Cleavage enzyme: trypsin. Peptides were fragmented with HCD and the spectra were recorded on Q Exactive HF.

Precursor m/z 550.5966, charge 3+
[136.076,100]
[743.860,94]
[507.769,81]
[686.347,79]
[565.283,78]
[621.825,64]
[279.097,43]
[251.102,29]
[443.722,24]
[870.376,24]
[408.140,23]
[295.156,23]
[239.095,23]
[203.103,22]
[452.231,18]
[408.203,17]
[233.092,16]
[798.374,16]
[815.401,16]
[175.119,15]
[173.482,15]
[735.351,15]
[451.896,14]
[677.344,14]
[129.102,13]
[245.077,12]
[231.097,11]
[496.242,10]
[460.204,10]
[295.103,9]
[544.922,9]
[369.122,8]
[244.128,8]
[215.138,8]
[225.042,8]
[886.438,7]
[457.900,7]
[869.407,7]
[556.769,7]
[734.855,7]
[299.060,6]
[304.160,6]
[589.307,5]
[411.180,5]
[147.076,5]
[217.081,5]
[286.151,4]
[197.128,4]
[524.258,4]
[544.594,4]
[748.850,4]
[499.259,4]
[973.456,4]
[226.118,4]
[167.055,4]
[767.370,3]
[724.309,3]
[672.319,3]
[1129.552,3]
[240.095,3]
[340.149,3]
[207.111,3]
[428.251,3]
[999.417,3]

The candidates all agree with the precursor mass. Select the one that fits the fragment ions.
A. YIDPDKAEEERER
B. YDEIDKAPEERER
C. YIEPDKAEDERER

(B)
For the b and y ions, the match counts are 5 for A, 16 for B and 5 for C.

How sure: near certain
Annotated peaks:
imm. Y 136.076
y1+ 175.119
int DE-CO 217.081
int DK 244.128
int DE 245.077
a2+ 251.102
b2+ 279.097
y2-H2O+ 286.151
y4++ 295.156
y2+ 304.160
b3+ 408.140
y6++ 408.203
int IDKA 428.251
y7++ 443.722
y11+++ 457.900
y12+++ 496.242
y8-NH3++ 499.259
y8++ 507.769
p-H2O+++ 544.594
p-NH3+++ 544.922
y9-NH3++ 556.769
y9++ 565.283
y4+ 589.307
y10++ 621.825
y11-H2O++ 677.344
y11++ 686.347
y12-H2O++ 734.855
y12-NH3++ 735.351
y12++ 743.860
y6-NH3+ 798.374
y6+ 815.401
y7-NH3+ 869.407
y7+ 886.438
y9+ 1129.552